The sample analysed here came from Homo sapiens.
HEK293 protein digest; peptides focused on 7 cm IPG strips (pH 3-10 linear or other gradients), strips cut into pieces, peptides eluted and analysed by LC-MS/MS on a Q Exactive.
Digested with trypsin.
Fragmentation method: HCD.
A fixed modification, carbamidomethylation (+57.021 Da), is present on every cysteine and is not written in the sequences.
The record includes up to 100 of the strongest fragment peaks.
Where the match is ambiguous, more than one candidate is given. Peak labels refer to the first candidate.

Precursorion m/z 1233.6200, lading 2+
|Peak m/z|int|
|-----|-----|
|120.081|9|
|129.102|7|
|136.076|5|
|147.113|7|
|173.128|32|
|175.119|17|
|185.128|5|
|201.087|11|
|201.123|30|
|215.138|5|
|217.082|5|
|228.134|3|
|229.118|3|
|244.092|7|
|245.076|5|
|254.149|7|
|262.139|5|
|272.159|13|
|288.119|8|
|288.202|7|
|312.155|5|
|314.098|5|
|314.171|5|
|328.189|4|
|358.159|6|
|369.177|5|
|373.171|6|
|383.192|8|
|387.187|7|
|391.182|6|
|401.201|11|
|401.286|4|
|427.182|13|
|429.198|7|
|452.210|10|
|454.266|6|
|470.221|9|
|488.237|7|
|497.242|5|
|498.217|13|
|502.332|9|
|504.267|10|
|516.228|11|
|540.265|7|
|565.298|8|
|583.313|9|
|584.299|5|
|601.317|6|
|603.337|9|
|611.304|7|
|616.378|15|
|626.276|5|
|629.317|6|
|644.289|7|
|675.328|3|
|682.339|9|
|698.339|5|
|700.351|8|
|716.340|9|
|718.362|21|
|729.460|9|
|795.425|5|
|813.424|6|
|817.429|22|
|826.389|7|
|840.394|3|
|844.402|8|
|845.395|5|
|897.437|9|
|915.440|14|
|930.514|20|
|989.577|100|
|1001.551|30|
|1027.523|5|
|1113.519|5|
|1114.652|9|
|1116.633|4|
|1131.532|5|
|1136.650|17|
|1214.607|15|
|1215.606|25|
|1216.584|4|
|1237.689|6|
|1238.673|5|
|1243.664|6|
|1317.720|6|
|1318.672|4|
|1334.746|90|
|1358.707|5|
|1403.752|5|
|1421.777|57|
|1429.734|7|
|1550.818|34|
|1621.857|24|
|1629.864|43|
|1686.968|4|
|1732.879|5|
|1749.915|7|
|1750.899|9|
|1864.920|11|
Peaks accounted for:
* 120.081 = F immonium
* 136.076 = Y immonium
* 173.128 = a2
* 175.119 = y1
* 185.128 = internal LA
* 201.087 = internal AE
* 201.123 = b2
* 215.138 = internal TL
* 217.082 = internal ES
* 228.134 = internal LN
* 229.118 = internal LD
* 244.092 = internal DQ
* 254.149 = b3-18
* 272.159 = b3
* 288.119 = internal AES
* 288.202 = y2
* 314.171 = internal LAE
* 383.192 = b4-18
* 401.201 = b4
* 401.286 = y3
* 470.221 = b5-18
* 488.237 = b5
* 502.332 = y4
* 583.313 = b6-18
* 601.317 = b6
* 616.378 = y5
* 698.339 = b7-18
* 716.340 = b7
* 729.460 = y6
* 826.389 = b8-18
* 844.402 = b8
* 897.437 = b9-18
* 915.440 = b9
* 989.577 = y8
* 1136.650 = y9
* 1237.689 = y10
* 1317.720 = y11-17
* 1334.746 = y11
* 1403.752 = y12-18
* 1421.777 = y12
* 1550.818 = y13
* 1621.857 = y14
* 1732.879 = y15-17
* 1749.915 = y15
ID: SLAESLDQAESPTFPYLNTLLR isolated at M+1 (fairly high)
Chemical formula: C110H173N27O37
Share of listed intensity explained: 57%
Backbone bonds with an ion: 19 of 21
Measured neutral mass: 2465.225 Da (M+1 peak)